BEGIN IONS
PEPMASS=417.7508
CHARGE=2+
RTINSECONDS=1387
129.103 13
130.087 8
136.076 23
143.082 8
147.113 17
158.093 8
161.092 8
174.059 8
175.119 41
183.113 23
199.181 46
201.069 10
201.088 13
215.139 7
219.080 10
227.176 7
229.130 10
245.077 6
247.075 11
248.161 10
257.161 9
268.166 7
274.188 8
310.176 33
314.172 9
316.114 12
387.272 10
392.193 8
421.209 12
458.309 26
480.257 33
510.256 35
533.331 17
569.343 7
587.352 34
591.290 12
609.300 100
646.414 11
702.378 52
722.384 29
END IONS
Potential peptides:
1. STITALTK: fairly high, 90%
Elemental formula: C36H67N9O13 | Matched intensity: 11% | Backbone bonds with an ion: 4 of 7 | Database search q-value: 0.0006
Ions assigned:
129.103  y1-H2O
130.087  y1-NH3
147.113  y1
161.092  a2
248.161  y2
533.331  y5
646.414  y6
Likely co-fragmented peptide: MDEAIVR [z=2] - y1 175.119, b2 247.075, y2 274.188, y3 387.272, y4 458.309, y5 587.352, y6 702.378

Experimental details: Taxonomy: Moorella thermoacetica ATCC 39073. Digested with trypsin. Which instrument and fragmentation? Orbitrap Fusion Lumos and HCD.